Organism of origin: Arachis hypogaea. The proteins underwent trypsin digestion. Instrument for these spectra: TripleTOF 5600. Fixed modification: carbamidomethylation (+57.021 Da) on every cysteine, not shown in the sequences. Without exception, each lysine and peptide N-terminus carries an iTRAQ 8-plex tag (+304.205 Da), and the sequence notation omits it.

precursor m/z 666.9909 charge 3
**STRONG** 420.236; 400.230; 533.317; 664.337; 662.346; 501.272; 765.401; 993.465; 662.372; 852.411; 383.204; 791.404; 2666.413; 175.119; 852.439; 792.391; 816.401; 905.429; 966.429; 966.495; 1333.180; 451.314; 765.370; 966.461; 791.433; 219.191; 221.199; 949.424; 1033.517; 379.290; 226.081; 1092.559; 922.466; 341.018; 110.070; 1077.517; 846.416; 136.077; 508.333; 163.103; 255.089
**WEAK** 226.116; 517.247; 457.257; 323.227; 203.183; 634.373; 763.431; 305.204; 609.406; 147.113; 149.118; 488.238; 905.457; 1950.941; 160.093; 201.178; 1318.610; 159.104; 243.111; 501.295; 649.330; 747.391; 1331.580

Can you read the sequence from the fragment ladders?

The precursor appears at m/z 666.9909 with charge 3+; its neutral mass is 1997.951 Da.

The y series goes from the C-terminus, and its starting value is water plus a proton (19.018):
y1 175.119: +156.101 = R
y3 400.230: +225.111 = a mass that would fit P + Q
y4 501.272: +101.042 = T
y5 664.337: +163.065 = Y
y6 765.401: +101.064 = T
y8 966.461: +201.060 = a mass that would fit N + S
What remains between the final y ion and the whole peptide (MH+)? 1032.50 = a gap (residues unknown)

b series (read from the N-terminus; start 1.007, a proton):
b1 420.236: +419.229 = D with the terminal +304.21
b2 533.317: +113.081 = L/I
b3 662.372: +129.055 = E
b4 791.404: +129.032 = E
b5 905.457: +114.053 = N
b6 1033.517: +128.060 = Q

So far the sequence reads DLEENQ{201.060}TYT{225.111}R, with masses in place of the unread parts. Each L may be isoleucine.

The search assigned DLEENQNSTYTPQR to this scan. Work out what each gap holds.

NS accounts for the 201.060 gap (calc. 201.075).
PQ accounts for the 225.111 gap (calc. 225.111).
The peptide's calculated mass is 1997.960 Da.

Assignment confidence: 99%
Fragment assignments: 175.119 [y1]; 400.230 [y3]; 501.272 [y4]; 664.337 [y5]; 765.401 [y6]; 383.204 [y6(2+)]; 852.411 [y7]; 966.461 [y8]; 420.236 [b1]; 533.317 [b2]; 662.372 [b3]; 791.404 [b4]; 905.457 [b5]; 1033.517 [b6]; 747.391 [y6-18]; 949.424 [y8-17]; 1077.517 [y9-17]; 1318.610 [b9-17]; 634.373 [a3]; 226.116 [int(PQ)]; 136.077 [Imm-Y]